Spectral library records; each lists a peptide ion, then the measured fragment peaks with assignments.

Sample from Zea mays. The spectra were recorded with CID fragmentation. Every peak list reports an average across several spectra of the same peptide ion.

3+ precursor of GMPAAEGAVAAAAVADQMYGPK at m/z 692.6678
	301.181	7.87 "y3"
	334.168	12.56
	369.171	6.89 "internal PAAE"
	369.685	15.45
	370.182	14.00
	405.206	10.25
	441.227	14.84
	442.223	10.85
	464.246	12.07 "y4"
	490.251	11.40
	497.229	24.88 "internal PAAEGA"
	515.320	9.45
	595.284	12.72 "y5"
	596.293	38.96
	616.369	12.47
	628.298	10.17
	667.332	39.23
	685.284	16.24 "b8"
	687.403	20.98
	723.334	16.21 "y6"
	738.369	32.67
	758.444	23.44
	809.403	30.13
	838.363	63.23 "y7"
	855.391	12.06 "b10"
	880.442	26.98
	909.404	100.00 "y8"
	926.424	11.27 "b11"
	944.521	27.12
	997.467	5.00 "b12"
	1008.469	32.20 "y9"
	1068.507	5.89 "b13"
	1079.510	15.42 "y10"
	1080.510	15.87 "y10 M+1"
	1145.619	4.57
	1150.549	12.30 "y11"
	1151.548	13.32 "y11 M+1"
	1221.584	8.36 "y12"
	1292.615	5.85 "y13"
Confidence: confident